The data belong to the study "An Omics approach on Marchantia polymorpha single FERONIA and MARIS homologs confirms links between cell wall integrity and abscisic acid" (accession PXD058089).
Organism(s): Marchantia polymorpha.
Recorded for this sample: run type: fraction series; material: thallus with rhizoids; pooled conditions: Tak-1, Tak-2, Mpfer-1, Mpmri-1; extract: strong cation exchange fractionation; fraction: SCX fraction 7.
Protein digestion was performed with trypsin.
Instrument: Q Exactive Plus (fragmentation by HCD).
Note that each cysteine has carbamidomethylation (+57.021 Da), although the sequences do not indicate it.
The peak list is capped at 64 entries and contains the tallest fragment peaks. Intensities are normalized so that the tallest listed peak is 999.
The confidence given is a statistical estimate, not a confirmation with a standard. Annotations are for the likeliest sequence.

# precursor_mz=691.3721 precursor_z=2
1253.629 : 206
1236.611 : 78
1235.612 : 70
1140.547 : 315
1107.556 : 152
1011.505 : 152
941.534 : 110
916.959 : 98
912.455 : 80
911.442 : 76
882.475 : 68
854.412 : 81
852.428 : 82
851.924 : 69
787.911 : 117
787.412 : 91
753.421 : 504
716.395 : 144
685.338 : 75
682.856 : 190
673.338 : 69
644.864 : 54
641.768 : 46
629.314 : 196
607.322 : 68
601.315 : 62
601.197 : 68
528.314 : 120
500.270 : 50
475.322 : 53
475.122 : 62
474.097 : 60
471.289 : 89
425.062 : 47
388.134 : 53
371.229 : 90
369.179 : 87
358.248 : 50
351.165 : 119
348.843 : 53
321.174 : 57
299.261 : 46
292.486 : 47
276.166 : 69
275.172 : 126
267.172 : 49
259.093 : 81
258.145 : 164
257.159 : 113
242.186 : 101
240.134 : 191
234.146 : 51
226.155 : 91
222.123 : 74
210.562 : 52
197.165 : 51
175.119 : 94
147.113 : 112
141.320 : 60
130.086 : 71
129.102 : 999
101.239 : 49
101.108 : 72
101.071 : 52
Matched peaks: [(147.11, "y1+ +K"), (275.17, "y2+ +Q"), (471.29, "y4+ +PV"), (528.31, "y5+ +G"), (753.42, "y7+ +PQ"), (882.48, "y8+ +E"), (1011.51, "y9+ +E"), (1140.55, "y10+ +E"), (1253.63, "y11+ +L"), (242.19, "b2+ +KL"), (371.23, "b3+ +E"), (500.27, "b4+ +E"), (629.31, "b5+ +E"), (854.41, "b7+ +PQ"), (911.44, "b8+ +G"), (1107.56, "b10+ +PV"), (1235.61, "b11+ +Q"), (129.10, "y1-H2O+"), (130.09, "y1-NH3+"), (257.16, "y2-H2O+"), (258.15, "y2-NH3+"), (1236.61, "y11-NH3+"), (101.11, "a1+"), (601.32, "a5+"), (682.86, "precursor-NH3++"), (259.09, "internal EE"), (388.13, "internal EEE"), (101.07, "imm. Q")]
Likeliest peptide: KLEEEPQGPVQK
Estimated probability: 99%
Chemical formula: C60H100N16O21
Precursor error: +3.4 ppm
Explained intensity: 62%
Bonds covered: 9 of 11
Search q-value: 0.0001
From protein: SUMO-activating enzyme subunit (AXG93_3384s1190, A0A176WH66)